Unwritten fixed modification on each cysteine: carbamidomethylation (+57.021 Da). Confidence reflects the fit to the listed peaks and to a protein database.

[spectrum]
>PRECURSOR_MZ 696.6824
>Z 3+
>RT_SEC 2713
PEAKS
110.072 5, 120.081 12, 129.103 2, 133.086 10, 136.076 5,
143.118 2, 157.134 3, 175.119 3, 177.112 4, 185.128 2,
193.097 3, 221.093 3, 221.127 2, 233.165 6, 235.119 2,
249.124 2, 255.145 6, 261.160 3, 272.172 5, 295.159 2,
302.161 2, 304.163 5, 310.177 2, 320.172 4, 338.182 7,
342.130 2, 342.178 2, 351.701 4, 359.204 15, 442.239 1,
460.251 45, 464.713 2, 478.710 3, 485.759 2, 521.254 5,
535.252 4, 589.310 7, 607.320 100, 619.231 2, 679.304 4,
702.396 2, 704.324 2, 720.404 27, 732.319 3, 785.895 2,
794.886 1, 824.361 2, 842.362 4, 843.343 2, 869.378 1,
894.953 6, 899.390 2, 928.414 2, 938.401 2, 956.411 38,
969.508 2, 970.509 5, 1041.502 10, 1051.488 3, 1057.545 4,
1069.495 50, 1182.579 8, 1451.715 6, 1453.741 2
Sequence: [+42.0106]-EKLSHPEDYGGLIFTSPR
Reliability: confident
Chemical formula: C94H142N24O30
Calculated monoisotopic mass: 2087.0324 Da
Explained intensity: 61%
Bonds covered: 9 of 17
Protein match: Uroporphyrinogen-III synthase (Mgu, P10746)
Position in protein: 48-65
Residues the ladder does not order: E1-K2, L3-S4, P6-L12
Labelled peaks:
Imm-H: 110.072
Imm-F: 120.081
Imm-Y: 136.076
y1: 175.119
internal YG-CO: 193.097
internal YG: 221.093
internal FT-CO: 221.127
internal IF-CO: 233.165
internal HP: 235.119
internal FT: 249.124
y2-NH3: 255.145
internal IF: 261.160
y2: 272.172
y5-H2O²⁺: 295.159
y5²⁺: 304.163
internal LSH-H2O: 320.172
internal LSH: 338.182
internal PED: 342.130
y3-NH3: 342.178
y6-H2O²⁺: 351.701
y3: 359.204
y4-H2O: 442.239
y4: 460.251
y5-H2O: 589.310
y5: 607.320
y6-H2O: 702.396
y6: 720.404
y14²⁺: 794.886
y16²⁺: 894.953
y13: 1451.715

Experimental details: The biological source of the sample is Homo sapiens. Fragmentation was carried out by HCD.